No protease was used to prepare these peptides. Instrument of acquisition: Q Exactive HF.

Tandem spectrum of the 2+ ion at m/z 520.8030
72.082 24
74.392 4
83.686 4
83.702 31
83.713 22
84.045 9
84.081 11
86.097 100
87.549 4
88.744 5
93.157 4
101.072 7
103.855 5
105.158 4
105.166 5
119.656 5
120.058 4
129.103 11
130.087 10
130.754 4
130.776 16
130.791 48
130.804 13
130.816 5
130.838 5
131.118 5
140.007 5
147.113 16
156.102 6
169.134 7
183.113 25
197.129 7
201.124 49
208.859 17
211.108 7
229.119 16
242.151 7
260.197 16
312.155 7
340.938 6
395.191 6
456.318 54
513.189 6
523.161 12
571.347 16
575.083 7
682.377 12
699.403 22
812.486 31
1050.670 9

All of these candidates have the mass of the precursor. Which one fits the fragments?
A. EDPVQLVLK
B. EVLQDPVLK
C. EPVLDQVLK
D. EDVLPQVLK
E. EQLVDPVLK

Option: B; peptide: EVLQDPVLK. Series b and y, matched ions: 2 for A, 7 for B, 2 for C, 2 for D and 4 for E.

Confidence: 0.99
Peak identities: 72.082 [V immonium] | 84.045 [E-H2O immonium] | 84.081 [K-NH3 immonium] | 86.097 [L/I immonium] | 101.072 [Q immonium] | 129.103 [y1-H2O] | 130.087 [y1-NH3] | 147.113 [y1] | 169.134 [PV-CO internal] | 197.129 [PV internal] | 201.124 [a2] | 211.108 [b2-H2O] | 229.119 [b2] | 242.151 [LQ internal] | 260.197 [y2] | 312.155 [DPV internal] | 456.318 [y4] | 571.347 [y5] | 682.377 [y6-NH3] | 699.403 [y6] | 812.486 [y7]